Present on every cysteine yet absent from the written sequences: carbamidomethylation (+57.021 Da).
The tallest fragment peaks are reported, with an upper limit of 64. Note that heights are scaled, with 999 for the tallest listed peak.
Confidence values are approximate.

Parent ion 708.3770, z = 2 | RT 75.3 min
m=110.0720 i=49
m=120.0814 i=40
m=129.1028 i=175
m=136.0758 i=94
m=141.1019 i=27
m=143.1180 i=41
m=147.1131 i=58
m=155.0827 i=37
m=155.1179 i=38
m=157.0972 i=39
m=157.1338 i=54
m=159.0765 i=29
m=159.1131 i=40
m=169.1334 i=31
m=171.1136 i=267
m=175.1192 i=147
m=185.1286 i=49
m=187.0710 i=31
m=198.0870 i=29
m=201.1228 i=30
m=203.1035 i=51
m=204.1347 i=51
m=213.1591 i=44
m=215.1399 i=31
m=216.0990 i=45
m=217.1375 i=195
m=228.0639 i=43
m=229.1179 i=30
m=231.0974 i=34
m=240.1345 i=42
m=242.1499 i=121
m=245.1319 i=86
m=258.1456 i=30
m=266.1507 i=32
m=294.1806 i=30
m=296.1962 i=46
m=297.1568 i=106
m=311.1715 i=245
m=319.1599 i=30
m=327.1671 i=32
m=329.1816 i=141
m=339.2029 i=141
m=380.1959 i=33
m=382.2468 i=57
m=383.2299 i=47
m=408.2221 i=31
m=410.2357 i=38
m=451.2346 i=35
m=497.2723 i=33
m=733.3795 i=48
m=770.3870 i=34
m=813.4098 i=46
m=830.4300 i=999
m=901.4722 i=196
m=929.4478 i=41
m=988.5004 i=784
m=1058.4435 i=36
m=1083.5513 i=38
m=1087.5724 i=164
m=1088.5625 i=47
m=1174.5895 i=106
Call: LGASVSAPPQFWR (very strong)
Modifications: none | Molecular formula: C66H98N18O17 | Calculated monoisotopic mass: 1414.7357 Da | Precursor mass error: +2.6 ppm | Bond coverage: 8 of 12 | From protein: NADH:flavin oxidoreductase/NADH oxidase (Pden_0720, A1AZY8) | Observed mass: 1414.739 Da | Residues the ladder does not order: L1-G2, P9-W12
Peaks accounted for:
y6 830.4300
y8 988.5004
b2 171.1136
b4-H2O 311.1715
y7 901.4722
y9 1087.5724
y1 175.1192
b4 329.1816
b3 242.1499
y10 1174.5895
y5 733.3795
y6-NH3 813.4098
GAS internal 216.0990
ASV-H2O internal 240.1345
a2 143.1180
F immonium 120.0814
b5-H2O 410.2357
y7(2+) 451.2346
b6-H2O 497.2723
APP internal 266.1507
ASV internal 258.1456
GAS-H2O internal 198.0870
AS internal 159.0765

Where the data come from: Material from Paracoccus denitrificans PD1222 was analysed. Mid-exponential cells in minimal medium with succinate or glycolate; SDS lysis with heat and sonication, TCEP reduction, iodoacetamide alkylation, SP3 cleanup, trypsin digestion, C18 desalting; LC-MS/MS on Q Exactive. Experimental condition: strain: PD1222; material: cells; time: mid-exponential phase; extract: SDS lysate, tryptic peptides (SP3). The protein sample was treated with trypsin for digestion. Instrument for these spectra: Q Exactive.